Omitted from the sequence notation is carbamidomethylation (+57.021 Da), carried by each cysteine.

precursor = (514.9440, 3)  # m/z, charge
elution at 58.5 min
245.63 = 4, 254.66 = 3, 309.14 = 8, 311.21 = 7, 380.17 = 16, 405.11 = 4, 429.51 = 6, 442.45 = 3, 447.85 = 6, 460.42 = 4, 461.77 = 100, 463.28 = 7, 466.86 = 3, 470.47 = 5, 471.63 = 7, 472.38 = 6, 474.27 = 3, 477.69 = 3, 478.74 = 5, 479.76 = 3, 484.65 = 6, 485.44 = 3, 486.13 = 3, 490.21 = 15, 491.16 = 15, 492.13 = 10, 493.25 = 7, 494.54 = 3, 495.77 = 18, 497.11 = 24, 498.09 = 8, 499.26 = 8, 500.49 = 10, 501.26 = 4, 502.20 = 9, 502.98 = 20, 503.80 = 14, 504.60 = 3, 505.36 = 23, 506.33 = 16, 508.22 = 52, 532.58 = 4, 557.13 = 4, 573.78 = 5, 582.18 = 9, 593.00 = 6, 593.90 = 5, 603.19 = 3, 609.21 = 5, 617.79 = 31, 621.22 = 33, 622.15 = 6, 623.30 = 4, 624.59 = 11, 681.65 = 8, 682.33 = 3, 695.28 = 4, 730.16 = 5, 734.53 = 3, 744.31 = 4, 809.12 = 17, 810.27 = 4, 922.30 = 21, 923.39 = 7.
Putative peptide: HEMLP[Oxidation]ANLIQAQR[Label:13C(6)]
Confidence in the match: possible
Runners-up: HEM[Oxidation]LPANLIQAQR[Label:13C(6)] [possible]
From protein: 6-phosphogluconate dehydrogenase, decarboxylating (Pgd, Q9DCD0)
Location: 435-447
Assigned peaks for the leading candidate: {"y2": 309.14, "y3": 380.17, "y8^2+": 460.42, "b8^2+": 461.77, "y4-H2O": 490.21, "y4-NH3": 491.16, "y4": 508.22, "b10^2+": 582.18, "b11^2+": 617.79, "y5": 621.22, "y5 M+1": 622.15, "b6": 695.28, "y6": 734.53, "b7": 809.12, "b7 M+1": 810.27, "b8": 922.30, "b8 M+1": 923.39}

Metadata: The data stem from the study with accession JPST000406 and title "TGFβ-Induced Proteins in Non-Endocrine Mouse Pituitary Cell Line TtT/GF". The sample analysed here came from Mus musculus. Sample conditions: strain: TtT/GF; material: cultured cells; silac mix: vehicle (light) and TGFβ (heavy); fraction: fraction 13. Digest: trypsin. Spectrometer: LTQ Orbitrap. Fragment m/z values are accurate only to about 0.5.